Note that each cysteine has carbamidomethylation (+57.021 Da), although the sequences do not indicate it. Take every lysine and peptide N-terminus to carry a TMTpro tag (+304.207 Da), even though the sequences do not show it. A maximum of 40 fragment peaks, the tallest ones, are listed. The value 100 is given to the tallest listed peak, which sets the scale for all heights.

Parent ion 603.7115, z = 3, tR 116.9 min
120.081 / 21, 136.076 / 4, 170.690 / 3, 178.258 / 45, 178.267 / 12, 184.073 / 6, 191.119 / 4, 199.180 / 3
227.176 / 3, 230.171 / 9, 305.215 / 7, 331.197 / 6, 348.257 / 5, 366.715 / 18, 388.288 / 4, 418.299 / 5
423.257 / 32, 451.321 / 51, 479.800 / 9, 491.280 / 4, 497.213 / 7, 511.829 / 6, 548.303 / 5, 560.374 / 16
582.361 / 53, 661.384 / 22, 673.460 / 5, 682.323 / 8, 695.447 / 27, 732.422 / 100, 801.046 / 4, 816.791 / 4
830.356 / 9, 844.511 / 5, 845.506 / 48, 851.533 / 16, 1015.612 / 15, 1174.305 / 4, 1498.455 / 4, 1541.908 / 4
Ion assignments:
- 199.18: int IL-CO
- 227.18: int IL
- 305.22: tag ion
- 348.26: a_1
- 451.32: y_1
- 491.28: b_2
- 548.30: b_3
- 582.36: y_2
- 661.38: b_4
- 695.45: y_3
- 732.42: b_5
- 845.51: b_6
- 851.53: y_5
- 1015.61: b_8
Candidate: ADGLAILGVLMK, probability 99%
Modified residues: only the fixed ones | Elemental formula: C70[13C]14H147N15[15N]4O21S | Bonds covered: 10 of 11 | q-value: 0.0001 | Observed mass: 1808.113 Da | Order not fixed by the main ion series: A1-D2

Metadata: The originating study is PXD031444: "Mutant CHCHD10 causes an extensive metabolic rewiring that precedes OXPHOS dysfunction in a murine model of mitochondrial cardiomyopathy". Source organism: Mus musculus. The study asks how mutant CHCHD10 drives metabolic rewiring and the mitochondrial integrated stress response in the heart before bioenergetic failure. Heart tissue from CHCHD10 knock-in mutant mice and wild-type controls was profiled by proteomics. The sample: material: heart. Protein cleavage by trypsin. Acquisition: HCD on Orbitrap Fusion Lumos.